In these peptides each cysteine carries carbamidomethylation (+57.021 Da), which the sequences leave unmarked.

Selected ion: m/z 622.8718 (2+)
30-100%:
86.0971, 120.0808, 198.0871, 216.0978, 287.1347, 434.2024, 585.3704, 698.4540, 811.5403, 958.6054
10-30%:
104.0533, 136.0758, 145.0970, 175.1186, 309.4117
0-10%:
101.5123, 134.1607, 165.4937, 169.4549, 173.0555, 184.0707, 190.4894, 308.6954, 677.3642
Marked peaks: y1 +R at 175.1186; y5 at 585.3704; y6 +I at 698.4540; y7 +L at 811.5403; y8 +F at 958.6054; b2 +[+43.0058]-TA at 216.0978; b3 +A at 287.1347; b4 +F at 434.2024; b2-H2O at 198.0871; Imm-L/I at 86.0971; Imm-F at 120.0808
Leading candidate: [+43.0058]-TAAFLIPILSR
How sure: 90%
Mods: carbamylation on the N-terminus; Chemical formula: C58H97N15O15; Calculated monoisotopic mass: 1243.7289 Da; Mass error: +0.2 ppm; Share of listed intensity explained: 81%; Precursor neutral mass: 1243.729 Da; Order not fixed by the main ion series: T1-A2, P7-S10

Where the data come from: The specimen is from Nematostella vectensis. The protease here was trypsin. The instrument in this experiment was Q Exactive. Where isotope peaks gave a fragment's charge, it was converted to its singly charged m/z.